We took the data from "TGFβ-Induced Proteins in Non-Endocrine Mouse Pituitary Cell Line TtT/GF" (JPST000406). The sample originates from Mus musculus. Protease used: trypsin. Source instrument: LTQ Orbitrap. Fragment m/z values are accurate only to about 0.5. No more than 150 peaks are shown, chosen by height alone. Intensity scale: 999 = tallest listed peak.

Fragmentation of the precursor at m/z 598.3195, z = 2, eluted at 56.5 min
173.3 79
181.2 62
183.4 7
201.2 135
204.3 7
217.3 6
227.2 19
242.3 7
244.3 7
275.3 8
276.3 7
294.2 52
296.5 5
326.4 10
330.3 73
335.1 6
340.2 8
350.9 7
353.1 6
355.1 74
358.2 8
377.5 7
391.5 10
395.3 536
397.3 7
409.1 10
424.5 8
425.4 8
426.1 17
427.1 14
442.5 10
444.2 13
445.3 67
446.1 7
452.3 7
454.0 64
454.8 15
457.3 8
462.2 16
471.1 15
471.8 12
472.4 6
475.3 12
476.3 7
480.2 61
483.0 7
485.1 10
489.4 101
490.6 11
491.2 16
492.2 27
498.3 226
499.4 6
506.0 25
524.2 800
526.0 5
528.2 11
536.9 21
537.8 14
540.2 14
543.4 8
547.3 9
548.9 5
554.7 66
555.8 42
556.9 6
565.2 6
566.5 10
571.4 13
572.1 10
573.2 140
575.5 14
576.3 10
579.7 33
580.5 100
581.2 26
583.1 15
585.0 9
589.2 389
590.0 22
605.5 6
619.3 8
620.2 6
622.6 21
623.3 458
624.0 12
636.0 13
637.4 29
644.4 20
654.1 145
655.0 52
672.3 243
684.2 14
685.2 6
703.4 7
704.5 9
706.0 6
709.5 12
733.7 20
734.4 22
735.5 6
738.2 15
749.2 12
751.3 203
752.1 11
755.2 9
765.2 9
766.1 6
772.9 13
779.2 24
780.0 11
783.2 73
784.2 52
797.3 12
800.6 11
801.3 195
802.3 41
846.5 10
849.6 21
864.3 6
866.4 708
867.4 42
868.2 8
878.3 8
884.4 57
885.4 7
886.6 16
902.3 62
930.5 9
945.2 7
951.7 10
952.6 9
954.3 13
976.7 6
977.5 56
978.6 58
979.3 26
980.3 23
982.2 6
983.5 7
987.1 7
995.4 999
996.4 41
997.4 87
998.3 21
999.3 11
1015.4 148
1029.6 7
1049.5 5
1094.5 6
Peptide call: SLEDQVETLR(+6.02), probability 99%
Formula: C43[13C]6H84N14O20
Theoretical neutral mass: 1194.6188 Da
Precursor error: +4.8 ppm
Backbone bonds with an ion: 9 of 9
Residues whose order the peaks leave open: none
Peak identities: y8 995.4, y4 524.2, y7 866.4, y3 395.3, y5 623.3, parent-H2O++ 589.2, b6 672.3, y8++ 498.3, y6 751.3, b7 801.3, b9 1015.4, b6-H2O 654.1, b5 573.2, b2 201.2, y8-H2O++ 489.4, b9-H2O 997.4, a2 173.3, b7-H2O 783.2, b3 330.3, b4 445.3, y9++ 554.7, b8 902.3, y1 181.2, b8-H2O 884.4, y8-H2O 977.5, b6-H2O isotope 655.0, y2 294.2, y7 isotope 867.4, b7 isotope 802.3, y8 isotope 996.4, y6-NH3 734.4, b4 isotope 446.1, b8-H2O isotope 885.4, y6-NH3 isotope 735.5